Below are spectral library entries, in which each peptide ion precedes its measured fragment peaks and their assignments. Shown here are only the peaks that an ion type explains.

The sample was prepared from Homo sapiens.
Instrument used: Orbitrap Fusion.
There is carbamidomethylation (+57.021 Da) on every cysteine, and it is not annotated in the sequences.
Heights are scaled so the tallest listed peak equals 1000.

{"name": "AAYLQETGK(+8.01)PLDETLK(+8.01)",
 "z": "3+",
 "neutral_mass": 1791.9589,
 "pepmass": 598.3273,
 "x": [1246.703, 1117.664, 1016.608, 825.958, 823.471, 744.421, 726.427, 687.881, 679.368, 678.880, 623.850, 498.305, 306.146, 277.156, 268.212, 258.107, 249.161, 242.151, 155.127, 143.082, 137.116, 136.076],
 "ab": [125, 168, 112, 239, 589, 323, 87, 128, 347, 214, 112, 163, 147, 83, 86, 72, 209, 104, 164, 176, 293, 1000],
 "assignment": ["y11", "y10", "y9", "y14²⁺", "y7", "y13²⁺", "y6", "y12²⁺", "y12-NH3²⁺", "y12-H2O²⁺", "y11²⁺", "y4", "b3", "int YL", "y2", "int QE", "int YL-CO", "int LQ", "y1", "b2", "y1-H2O", "immonium Y"]}
Certainty: 99%